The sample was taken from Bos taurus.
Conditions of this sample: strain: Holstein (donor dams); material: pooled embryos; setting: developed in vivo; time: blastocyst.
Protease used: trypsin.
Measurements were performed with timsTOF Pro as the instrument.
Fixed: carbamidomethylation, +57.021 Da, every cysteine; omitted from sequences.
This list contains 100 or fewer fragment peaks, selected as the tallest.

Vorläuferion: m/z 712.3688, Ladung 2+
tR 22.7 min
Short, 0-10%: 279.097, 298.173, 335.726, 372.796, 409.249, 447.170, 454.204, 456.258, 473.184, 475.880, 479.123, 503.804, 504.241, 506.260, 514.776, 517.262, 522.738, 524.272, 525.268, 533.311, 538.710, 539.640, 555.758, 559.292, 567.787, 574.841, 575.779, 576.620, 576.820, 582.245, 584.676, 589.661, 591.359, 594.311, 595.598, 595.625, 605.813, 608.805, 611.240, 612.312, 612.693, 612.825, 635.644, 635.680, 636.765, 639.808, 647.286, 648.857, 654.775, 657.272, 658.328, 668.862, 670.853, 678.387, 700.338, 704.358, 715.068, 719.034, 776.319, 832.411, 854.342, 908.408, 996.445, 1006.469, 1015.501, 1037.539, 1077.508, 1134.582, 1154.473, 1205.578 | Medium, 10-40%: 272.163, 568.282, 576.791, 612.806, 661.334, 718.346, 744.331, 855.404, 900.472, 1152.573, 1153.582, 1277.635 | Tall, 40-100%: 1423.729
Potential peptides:
1. SLAPSIHGHDYVK, almost certain, 99%
Error: -1.8 ppm
Bond coverage: 9 of 12
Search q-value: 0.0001
Source protein: DNA replication licensing factor MCM3 (MCM3, A4FUD9)
Species: Bos taurus
Order not fixed by the main ion series: P4-I6, Y11-V12
Annotation: 576.791 is y10++, 661.334 is y5, 568.282 is y10-NH3++, 272.163 is b3, 855.404 is y7, 718.346 is y6, 900.472 is b9, 1277.635 is b12, 1152.573 is y10, 612.312 is y11++, 567.787 is y10-H2O++, 409.249 is y3, 668.862 is y12++, 524.272 is y4, 1134.582 is y10-H2O, 700.338 is y6-H2O, 1015.501 is b10, 506.260 is y4-H2O